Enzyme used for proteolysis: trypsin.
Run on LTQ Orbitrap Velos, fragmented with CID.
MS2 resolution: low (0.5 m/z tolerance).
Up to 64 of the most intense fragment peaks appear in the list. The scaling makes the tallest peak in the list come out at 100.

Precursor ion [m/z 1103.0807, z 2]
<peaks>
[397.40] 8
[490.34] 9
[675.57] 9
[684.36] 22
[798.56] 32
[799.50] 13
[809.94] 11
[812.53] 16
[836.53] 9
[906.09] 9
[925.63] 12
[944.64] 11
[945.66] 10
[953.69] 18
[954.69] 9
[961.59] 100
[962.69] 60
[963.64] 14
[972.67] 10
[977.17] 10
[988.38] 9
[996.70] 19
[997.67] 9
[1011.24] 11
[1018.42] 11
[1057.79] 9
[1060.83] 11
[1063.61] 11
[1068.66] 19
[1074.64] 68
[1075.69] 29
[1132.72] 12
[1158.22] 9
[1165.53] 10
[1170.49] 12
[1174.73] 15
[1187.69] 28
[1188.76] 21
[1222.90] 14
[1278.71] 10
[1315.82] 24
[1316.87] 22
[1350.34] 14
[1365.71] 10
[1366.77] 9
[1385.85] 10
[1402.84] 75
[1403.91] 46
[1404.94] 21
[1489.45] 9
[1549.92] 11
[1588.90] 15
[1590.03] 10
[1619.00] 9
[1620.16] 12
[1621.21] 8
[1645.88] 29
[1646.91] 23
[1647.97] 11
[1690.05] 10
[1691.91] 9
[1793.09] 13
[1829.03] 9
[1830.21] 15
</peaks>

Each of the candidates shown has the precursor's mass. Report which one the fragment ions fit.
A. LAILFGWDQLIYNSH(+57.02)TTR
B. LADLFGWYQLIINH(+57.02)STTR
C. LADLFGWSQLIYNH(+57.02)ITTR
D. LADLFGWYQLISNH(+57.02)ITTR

It is C, LADLFGWSQLIYNH(+57.02)ITTR. Totals of matched b and y ions: 5 for A, 7 for B, 15 for C and 10 for D.

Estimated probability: 0.90
What each peak is: 490.34 [y4] | 684.36 [y5] | 798.56 [y6] | 799.50 [y6 13C] | 953.69 [y15++] | 961.59 [y7] | 962.69 [y7 13C] | 1011.24 [y16++] | 1018.42 [b9] | 1074.64 [y8] | 1075.69 [y8 13C] | 1187.69 [y9] | 1188.76 [y9 13C] | 1315.82 [y10] | 1316.87 [y10 13C] | 1402.84 [y11] | 1403.91 [y11 13C] | 1588.90 [y12] | 1590.03 [y12 13C] | 1645.88 [y13] | 1646.91 [y13 13C] | 1793.09 [y14] | 1829.03 [b15]